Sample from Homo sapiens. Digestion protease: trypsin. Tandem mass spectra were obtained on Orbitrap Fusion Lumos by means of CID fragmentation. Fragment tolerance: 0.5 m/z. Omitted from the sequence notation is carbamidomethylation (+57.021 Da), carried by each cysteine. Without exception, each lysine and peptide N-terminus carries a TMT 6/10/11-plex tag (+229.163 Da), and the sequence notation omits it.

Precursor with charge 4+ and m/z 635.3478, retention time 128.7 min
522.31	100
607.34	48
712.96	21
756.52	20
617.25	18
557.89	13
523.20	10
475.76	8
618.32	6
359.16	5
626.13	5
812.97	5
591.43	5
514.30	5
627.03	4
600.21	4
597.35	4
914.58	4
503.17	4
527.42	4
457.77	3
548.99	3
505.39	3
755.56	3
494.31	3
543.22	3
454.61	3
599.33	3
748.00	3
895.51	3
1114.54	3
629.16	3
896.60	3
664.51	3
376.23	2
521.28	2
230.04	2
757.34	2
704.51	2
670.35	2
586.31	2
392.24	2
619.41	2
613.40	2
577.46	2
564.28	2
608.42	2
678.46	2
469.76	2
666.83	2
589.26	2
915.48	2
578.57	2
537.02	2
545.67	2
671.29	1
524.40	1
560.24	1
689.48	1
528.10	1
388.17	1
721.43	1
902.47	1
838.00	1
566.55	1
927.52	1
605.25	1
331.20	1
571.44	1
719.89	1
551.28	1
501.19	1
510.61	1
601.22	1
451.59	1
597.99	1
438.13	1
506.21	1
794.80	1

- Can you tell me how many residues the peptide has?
  The peptide is 19 residues long.

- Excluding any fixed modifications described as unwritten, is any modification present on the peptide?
  Yes. Reportable: oxidation on M17.

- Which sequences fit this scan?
  SPITGNDLSPPVSFNLM[Oxidation]FK
Chance of being right: 99%

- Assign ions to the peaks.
  376.23 y1; 670.35 y3; 664.51 y9^2; 712.96 y10^2; 756.52 y11^2; 527.42 b3; 914.58 b7; 557.89 b9^2; 505.39 y2-18; 548.99 b9-18^2; 506.21 y2-18+i; 915.48 b7+i

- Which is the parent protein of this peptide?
  Glycine--tRNA ligase (GARS1, P41250), residues 265 to 283.

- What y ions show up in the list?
  y1, y3, y9, y10 and y11.